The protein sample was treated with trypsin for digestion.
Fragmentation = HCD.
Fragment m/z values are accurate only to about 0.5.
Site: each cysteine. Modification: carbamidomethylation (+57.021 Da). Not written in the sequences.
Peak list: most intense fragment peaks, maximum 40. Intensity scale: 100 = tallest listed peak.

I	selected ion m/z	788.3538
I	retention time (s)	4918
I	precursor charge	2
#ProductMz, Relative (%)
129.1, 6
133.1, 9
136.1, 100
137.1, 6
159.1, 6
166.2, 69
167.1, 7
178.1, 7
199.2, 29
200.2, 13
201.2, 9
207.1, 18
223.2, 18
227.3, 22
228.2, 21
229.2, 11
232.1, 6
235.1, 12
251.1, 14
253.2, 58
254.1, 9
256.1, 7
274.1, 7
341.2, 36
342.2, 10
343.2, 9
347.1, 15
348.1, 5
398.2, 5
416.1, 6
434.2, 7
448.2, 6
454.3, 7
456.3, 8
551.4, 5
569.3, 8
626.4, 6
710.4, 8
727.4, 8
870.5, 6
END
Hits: {"LLNLDGTCADSYSF": "99%"}
PTMs: only the fixed ones
Elemental formula: C68H102N16O25S
Theoretical neutral mass: 1574.6923 Da
Precursor mass error: +0.5 ppm
Bond coverage: 9 of 13
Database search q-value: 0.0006
Observed mass: 1574.693 Da
Assigned peaks: imm Y 136.1, y1+ 166.2, y2+ 253.2, b3+ 341.2, a2+ 199.2, b2+ 227.3, y2-H2O+ 235.1, b5+ 569.3, b7-NH3+ 710.4, b7+ 727.4, b4+ 454.3, y3+ 416.1, b6+ 626.4, b8-NH3+ 870.5, y3-H2O+ 398.2, b5-H2O+ 551.4